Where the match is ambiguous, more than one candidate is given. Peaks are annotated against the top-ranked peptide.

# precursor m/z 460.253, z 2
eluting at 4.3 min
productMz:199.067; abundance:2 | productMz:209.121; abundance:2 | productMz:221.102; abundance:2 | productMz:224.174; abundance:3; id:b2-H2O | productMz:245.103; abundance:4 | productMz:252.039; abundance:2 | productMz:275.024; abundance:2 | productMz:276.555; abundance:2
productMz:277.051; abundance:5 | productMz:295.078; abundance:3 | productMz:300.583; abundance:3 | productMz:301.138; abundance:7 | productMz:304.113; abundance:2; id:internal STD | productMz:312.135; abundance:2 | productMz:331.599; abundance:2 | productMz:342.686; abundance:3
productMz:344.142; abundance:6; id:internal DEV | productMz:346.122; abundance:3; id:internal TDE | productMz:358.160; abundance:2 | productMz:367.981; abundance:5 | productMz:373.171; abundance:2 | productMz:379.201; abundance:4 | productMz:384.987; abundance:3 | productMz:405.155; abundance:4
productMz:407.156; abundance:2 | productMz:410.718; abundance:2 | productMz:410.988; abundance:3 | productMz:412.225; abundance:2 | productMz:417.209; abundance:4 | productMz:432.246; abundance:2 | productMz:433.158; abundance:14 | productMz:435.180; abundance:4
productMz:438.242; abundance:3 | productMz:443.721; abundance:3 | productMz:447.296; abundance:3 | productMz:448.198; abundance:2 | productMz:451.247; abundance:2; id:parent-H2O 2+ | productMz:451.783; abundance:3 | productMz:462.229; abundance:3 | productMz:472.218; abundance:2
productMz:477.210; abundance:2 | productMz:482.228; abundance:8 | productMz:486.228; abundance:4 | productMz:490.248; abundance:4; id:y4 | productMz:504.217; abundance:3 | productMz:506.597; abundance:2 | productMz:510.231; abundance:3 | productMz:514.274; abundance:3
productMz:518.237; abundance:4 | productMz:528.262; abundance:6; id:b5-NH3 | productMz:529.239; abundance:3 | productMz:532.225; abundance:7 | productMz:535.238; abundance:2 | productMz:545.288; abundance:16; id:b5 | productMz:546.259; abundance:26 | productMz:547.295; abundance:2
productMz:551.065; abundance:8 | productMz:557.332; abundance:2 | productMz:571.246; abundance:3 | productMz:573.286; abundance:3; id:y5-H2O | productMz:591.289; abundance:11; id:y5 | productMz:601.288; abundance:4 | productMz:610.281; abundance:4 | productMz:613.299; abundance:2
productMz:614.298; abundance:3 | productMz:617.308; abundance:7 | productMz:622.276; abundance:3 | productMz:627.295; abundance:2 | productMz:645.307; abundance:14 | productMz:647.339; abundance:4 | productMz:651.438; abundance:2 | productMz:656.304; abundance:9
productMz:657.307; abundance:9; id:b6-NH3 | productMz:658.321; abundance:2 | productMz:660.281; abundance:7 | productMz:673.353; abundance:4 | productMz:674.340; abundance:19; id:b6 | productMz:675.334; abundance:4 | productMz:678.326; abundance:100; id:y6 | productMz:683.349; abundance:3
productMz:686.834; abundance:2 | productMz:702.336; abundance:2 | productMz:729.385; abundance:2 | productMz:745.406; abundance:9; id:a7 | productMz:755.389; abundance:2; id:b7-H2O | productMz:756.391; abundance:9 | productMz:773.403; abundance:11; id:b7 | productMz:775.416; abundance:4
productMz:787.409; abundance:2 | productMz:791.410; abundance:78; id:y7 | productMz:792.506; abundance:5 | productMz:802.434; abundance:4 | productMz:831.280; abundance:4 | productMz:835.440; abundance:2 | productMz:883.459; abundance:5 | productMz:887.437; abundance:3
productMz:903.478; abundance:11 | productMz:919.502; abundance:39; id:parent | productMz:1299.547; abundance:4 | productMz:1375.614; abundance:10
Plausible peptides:
1. KLSTDEVK (very strong)
Modifications: none
Intensity explained: 49%
Backbone bonds with an ion: 7 of 7
Precursor neutral mass: 918.491 Da
Specificity: one end was not made by the enzyme
Order taken from the database: none

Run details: Protease for the digest: trypsin. MS used: timsTOF Pro.